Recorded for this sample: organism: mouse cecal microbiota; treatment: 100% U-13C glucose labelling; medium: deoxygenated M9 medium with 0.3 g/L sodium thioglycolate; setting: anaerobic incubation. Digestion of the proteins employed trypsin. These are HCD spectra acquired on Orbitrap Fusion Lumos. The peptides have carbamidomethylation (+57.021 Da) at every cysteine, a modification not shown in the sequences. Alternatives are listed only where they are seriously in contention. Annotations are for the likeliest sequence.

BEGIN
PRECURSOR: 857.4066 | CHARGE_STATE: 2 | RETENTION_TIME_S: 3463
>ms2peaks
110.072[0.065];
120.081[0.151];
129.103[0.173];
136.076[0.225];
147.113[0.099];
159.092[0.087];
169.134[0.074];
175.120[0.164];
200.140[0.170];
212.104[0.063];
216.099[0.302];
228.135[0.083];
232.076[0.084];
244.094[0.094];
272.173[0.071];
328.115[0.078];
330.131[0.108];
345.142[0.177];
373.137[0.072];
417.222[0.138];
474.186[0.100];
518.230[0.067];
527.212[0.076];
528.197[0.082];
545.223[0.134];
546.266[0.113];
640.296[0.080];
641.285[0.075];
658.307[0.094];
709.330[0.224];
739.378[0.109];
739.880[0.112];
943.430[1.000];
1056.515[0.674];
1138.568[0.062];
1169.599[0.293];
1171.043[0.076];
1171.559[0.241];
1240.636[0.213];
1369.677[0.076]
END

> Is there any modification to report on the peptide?
No reportable modification.

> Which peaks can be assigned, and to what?
y1 +R (175.120); y3 +NQ (417.222); y4 +E (546.266); y5 +Y (709.330); y7 +SF (943.430); y8 +L (1056.515); y9 +L (1169.599); y10 +A (1240.636); y11 +E (1369.677); b2 +TN (216.099); b3 +E (345.142); b4 +E (474.186); b5 +A (545.223); b6 +L (658.307); b3-NH3 (328.115); b5-H2O (527.212); b5-NH3 (528.197); b6-H2O (640.296); b6-NH3 (641.285); NE internal (244.094); EEA internal (330.131); NEE internal (373.137); immonium F (120.081); immonium Y (136.076)

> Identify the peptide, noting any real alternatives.
TNEEALLSFYENQR
Confidence: very strong

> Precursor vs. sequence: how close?
From the calculated m/z, 857.4076, an error of -1.1 ppm follows.

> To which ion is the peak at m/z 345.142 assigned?
The peak at m/z 345.142 comes from b3, that is, the first 3 residues (TNE), charge 1+.

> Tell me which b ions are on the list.
b2, b3, b4, b5 and b6.

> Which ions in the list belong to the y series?
y1, y3, y4, y5, y7, y8, y9, y10 and y11.